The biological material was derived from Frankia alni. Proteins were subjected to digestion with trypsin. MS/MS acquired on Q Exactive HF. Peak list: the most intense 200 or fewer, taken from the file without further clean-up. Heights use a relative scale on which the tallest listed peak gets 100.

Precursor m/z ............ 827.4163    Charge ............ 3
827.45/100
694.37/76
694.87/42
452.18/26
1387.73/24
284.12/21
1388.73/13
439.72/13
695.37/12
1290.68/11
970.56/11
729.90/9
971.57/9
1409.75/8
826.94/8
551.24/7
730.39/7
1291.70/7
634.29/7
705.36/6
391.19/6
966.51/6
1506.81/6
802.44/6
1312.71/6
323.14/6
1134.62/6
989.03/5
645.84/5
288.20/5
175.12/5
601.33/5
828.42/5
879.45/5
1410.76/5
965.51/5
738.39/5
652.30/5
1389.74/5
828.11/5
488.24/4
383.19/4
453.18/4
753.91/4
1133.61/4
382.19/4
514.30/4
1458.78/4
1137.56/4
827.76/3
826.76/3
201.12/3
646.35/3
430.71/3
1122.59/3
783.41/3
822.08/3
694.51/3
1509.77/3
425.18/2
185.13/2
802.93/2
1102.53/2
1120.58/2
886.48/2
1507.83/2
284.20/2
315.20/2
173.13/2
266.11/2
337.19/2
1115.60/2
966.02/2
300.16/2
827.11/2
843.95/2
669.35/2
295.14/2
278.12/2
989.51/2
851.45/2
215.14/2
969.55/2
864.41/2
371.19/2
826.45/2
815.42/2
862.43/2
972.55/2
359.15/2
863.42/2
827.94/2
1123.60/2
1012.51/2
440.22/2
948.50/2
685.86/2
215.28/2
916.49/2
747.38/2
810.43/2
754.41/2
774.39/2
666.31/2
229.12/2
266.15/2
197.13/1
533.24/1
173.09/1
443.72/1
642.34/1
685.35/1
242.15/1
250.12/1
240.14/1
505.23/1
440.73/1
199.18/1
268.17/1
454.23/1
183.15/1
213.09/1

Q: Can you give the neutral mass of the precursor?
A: Computed: 2479.227 Da. Method: (m/z − 1.00728) × 3.

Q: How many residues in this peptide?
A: It contains 25 residues.

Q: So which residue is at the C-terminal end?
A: Arginine [R].

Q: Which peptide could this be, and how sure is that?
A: [Gln->pyro-Glu]-QGPGEVTAADIAPPAGVEVHSPELR (confidence 99%)

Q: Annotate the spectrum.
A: 173.09 internal TA, 173.13 internal VT-CO, 175.12 y1, 185.13 internal IA, 201.12 internal VT, 229.12 internal EV, 266.11 b3, 266.15 internal APP, 284.12 internal PGE, 288.20 y2, 295.14 a4, 300.16 internal ADI, 323.14 b4, 337.19 internal APPA, 359.15 internal TAAD, 371.19 internal AADI, 383.19 internal PGEV, 452.18 b5, 453.18 b5 iso1, 454.23 internal PAGVE, 514.30 y4, 533.24 b6-H2O, 551.24 b6, 601.33 y5, 634.29 b7-H2O, 645.84 y12++, 646.35 y12++ iso1, 652.30 b7, 685.86 y13-NH3++, 694.37 y13++, 694.87 y13++ iso1, 695.37 y13++ iso2, 729.90 y14++, 730.39 y14++ iso1, 738.39 y6, 843.95 y16++, 879.45 y17++, 948.50 y8-H2O, 965.51 y19++, 966.51 y8, 1122.59 y10, 1123.60 y10 iso1, 1290.68 y12, 1387.73 y13, 1388.73 y13 iso1, 1389.74 y13 iso2, 1458.78 y14

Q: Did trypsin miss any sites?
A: Count: 0.

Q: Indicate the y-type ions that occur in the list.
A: y1, y2, y4, y5, y6, y8, y10, y12, y13, y14, y16, y17 and y19.

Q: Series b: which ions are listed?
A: b3, b4, b5, b6 and b7.